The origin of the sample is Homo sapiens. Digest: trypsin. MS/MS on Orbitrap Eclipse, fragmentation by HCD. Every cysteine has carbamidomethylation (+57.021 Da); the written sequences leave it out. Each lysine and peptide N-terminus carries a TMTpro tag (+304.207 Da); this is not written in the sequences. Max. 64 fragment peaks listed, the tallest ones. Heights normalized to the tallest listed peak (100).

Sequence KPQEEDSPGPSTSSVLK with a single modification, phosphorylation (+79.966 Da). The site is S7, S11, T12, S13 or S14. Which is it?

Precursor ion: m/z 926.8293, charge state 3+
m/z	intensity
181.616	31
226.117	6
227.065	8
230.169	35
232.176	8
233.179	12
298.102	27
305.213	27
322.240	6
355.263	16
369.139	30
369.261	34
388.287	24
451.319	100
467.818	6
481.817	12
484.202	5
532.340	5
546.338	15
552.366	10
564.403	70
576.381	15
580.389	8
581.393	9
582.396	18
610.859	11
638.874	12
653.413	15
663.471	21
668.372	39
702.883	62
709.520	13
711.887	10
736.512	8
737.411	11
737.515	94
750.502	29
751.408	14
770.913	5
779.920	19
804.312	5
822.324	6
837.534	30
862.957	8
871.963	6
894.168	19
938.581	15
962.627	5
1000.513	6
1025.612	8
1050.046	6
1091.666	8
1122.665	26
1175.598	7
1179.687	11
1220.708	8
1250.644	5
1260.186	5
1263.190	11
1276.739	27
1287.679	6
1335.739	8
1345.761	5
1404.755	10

The site of modification is S7; the peptide is KPQEEDS(+79.97)PGPSTSSVLK. A fit to y10(2+) at 638.874, y8 at 1122.665 and y10 at 1276.739 is obtained with S7 and not with S11. Checked against y6 at 938.581, y8 at 1122.665 and y10 at 1276.739: S7 fits, no fit for T12. The evidence from y5 at 837.534, y8 at 1122.665 and y10 at 1276.739 fits S7 and not S13.

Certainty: 0.99
Marked peaks: internal PQ 226.117, cleaved tag 305.213, b1(2+) 369.261, y1 451.319, b3(2+) 481.817, internal PQEE 484.202, b4(2+) 546.338, y2 564.403, b5(2+) 610.859, y10(2+) 638.874, y3 663.471, b6(2+) 668.372, b7-H3PO4(2+) 702.883, a1 709.520, b1 737.515, y4 750.502, b8-H3PO4(2+) 751.408, b9-H3PO4(2+) 779.920, y5 837.534, b11-H3PO4(2+) 871.963, precursor-H3PO4(3+) 894.168, y6 938.581, b3 962.627, y7 1025.612, b4 1091.666, y8 1122.665, y9 1179.687, b5 1220.708, y10 1276.739, b6 1335.739, y11-H3PO4 1345.761, b7-H3PO4 1404.755